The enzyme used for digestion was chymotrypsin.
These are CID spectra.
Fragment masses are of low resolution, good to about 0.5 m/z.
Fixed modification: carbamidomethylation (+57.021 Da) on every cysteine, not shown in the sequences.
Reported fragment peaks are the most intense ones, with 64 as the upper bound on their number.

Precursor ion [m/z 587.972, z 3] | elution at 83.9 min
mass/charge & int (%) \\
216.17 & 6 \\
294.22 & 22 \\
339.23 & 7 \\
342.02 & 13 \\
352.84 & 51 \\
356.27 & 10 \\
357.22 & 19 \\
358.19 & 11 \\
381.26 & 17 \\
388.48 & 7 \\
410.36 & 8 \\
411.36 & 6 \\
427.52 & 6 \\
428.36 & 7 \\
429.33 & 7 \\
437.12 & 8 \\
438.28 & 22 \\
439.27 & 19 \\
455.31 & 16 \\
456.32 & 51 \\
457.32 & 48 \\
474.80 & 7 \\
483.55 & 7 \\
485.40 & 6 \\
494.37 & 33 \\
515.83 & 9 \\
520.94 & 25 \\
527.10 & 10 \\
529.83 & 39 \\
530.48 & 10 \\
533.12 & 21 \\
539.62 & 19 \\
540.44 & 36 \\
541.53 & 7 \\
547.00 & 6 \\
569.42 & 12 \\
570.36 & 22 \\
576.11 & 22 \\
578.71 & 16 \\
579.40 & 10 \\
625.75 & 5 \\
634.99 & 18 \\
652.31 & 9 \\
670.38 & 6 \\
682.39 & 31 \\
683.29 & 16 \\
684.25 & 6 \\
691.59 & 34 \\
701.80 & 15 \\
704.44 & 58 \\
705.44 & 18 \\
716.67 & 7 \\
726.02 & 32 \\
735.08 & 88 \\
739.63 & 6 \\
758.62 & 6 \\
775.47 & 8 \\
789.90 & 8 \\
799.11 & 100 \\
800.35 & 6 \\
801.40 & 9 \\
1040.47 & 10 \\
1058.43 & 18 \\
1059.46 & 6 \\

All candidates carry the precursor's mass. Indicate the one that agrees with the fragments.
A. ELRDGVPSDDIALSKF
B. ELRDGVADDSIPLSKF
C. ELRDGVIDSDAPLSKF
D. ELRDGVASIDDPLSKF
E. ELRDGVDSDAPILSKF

E
b and y ions that find a matching peak: 13 for A, 15 for B, 10 for C, 11 for D and 18 for E.

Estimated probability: 99%
Peak assignments: y2 294.22; y6++ 352.84; y3 381.26; y7++ 388.48; b9-H2O++ 485.40; y4 494.37; b10-H2O++ 520.94; b10++ 529.83; b15+++ 533.12; y10++ 547.00; b11-H2O++ 569.42; b11++ 578.71; b12++ 634.99; b6-H2O 652.31; b6 670.38; y13++ 682.39; b13++ 691.59; y6 704.44; y6 M+1 705.44; b14-H2O++ 726.02; b14++ 735.08; y7 775.47; b15-H2O++ 789.90; b15++ 799.11; b10-H2O 1040.47; b10 1058.43; b10 M+1 1059.46